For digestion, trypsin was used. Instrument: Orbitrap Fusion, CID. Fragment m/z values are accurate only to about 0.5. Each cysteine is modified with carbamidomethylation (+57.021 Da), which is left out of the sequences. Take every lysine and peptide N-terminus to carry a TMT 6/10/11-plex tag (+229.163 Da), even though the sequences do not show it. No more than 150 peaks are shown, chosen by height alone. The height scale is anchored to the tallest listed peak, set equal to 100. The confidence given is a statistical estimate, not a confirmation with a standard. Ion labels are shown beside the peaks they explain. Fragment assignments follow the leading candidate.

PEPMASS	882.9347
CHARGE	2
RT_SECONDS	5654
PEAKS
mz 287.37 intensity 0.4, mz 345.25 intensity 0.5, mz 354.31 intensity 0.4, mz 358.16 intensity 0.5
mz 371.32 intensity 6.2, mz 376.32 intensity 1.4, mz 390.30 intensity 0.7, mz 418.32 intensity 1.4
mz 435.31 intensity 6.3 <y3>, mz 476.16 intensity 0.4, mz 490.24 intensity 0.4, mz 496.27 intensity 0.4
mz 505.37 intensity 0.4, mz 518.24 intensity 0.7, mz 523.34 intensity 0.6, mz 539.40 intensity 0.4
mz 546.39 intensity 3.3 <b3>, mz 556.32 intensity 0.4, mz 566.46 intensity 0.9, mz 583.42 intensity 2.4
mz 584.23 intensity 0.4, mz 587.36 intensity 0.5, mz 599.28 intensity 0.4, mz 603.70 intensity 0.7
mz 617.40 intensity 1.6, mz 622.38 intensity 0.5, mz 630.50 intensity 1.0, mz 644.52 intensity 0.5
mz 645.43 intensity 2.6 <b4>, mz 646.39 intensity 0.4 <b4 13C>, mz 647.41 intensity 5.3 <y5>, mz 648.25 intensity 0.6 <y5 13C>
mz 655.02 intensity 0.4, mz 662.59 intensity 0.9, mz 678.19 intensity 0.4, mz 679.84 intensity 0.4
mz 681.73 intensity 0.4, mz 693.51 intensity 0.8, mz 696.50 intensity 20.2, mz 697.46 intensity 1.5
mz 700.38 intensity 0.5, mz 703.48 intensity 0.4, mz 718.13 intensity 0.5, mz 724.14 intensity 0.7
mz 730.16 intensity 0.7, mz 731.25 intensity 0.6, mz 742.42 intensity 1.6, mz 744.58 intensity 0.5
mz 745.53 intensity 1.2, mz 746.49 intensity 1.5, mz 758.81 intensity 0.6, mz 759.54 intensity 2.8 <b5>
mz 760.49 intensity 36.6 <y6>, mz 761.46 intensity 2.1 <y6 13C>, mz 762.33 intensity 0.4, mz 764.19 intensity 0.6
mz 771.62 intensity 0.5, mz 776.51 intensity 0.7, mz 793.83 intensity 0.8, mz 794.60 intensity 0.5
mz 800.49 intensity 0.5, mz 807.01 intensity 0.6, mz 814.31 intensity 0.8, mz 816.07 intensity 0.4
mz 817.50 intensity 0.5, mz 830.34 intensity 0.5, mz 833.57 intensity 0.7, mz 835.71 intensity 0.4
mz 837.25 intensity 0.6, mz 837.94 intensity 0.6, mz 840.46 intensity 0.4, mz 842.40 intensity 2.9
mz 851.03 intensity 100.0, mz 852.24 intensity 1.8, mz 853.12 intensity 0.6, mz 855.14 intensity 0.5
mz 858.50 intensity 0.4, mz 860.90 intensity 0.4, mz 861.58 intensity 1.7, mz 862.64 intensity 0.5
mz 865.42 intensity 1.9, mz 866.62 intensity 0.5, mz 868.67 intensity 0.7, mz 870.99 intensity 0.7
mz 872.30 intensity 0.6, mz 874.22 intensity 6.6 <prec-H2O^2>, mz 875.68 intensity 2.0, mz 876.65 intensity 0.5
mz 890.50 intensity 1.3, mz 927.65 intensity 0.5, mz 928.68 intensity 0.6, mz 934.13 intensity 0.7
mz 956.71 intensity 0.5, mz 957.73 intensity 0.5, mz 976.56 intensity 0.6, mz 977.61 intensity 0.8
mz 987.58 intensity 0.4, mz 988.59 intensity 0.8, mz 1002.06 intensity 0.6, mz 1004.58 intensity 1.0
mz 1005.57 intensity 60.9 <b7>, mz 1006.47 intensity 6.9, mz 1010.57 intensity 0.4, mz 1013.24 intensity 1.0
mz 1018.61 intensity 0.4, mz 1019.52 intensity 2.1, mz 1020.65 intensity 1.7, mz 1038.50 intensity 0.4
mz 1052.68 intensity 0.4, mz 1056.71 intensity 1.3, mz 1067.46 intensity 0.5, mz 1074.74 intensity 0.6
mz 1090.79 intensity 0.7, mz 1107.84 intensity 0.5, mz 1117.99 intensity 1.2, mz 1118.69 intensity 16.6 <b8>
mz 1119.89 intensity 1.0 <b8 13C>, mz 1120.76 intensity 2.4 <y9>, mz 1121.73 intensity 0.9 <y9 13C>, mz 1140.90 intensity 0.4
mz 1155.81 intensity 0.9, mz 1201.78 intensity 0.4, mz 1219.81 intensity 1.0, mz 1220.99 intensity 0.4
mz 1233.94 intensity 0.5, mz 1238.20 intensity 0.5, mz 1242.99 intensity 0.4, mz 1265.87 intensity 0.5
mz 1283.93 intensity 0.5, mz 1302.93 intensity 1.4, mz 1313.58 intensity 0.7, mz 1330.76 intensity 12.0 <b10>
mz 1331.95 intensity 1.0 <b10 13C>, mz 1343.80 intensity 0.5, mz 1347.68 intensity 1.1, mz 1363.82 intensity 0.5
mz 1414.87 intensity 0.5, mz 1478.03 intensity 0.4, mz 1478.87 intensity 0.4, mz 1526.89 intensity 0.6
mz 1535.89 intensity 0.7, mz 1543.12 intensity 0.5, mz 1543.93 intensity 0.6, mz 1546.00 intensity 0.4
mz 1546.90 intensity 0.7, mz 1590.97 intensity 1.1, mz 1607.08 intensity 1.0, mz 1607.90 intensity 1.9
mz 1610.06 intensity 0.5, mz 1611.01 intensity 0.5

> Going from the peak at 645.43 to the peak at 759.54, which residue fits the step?
Gap 114.11: asparagine (N), residue mass 114.04.

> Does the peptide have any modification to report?
Yes, namely oxidation on M11.

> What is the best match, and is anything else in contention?
GMQVNMDIPDM(ox)LR - confident, 99%

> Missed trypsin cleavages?
No missed sites.

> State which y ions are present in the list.
y3, y5, y6 and y9.